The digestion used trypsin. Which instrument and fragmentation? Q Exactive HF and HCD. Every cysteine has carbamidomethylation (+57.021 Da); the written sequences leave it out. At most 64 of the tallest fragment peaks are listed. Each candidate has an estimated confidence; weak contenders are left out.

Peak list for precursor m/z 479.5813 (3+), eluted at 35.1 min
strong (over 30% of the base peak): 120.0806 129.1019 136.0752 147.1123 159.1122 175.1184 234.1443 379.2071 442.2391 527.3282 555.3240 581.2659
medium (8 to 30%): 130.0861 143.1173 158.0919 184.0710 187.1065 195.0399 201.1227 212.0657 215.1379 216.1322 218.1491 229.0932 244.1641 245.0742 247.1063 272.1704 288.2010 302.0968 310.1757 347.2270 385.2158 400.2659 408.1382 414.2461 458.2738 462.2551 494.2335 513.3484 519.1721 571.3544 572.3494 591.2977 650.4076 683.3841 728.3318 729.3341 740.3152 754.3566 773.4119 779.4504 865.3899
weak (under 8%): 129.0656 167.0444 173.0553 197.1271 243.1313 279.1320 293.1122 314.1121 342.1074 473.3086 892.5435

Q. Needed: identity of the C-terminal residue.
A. Lysine, symbol K.

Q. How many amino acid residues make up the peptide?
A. Number of residues: 12.

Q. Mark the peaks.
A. 120.08 (b2-NH3++), 129.10 (y1-H2O), 130.09 (y1-NH3), 136.08 (imm. Y), 147.11 (y1), 216.13 (y2-H2O), 234.14 (y2), 347.23 (y3), 385.22 (b3), 408.14 (internal YED), 414.25 (a4), 442.24 (b4), 462.26 (y4), 527.33 (a5), 555.32 (b5), 591.30 (y5), 683.38 (b6), 754.36 (y6), 865.39 (y7-NH3)

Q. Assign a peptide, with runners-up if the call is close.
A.
- RVEGIQYEDISK - near certain, 99%
Probably co-isolated: NNFSDGFR/2 at m/z 478.71, with 175.12 (y1), 229.09 (b2), 379.21 (y3), 494.23 (y4), 581.27 (y5), 728.33 (y6)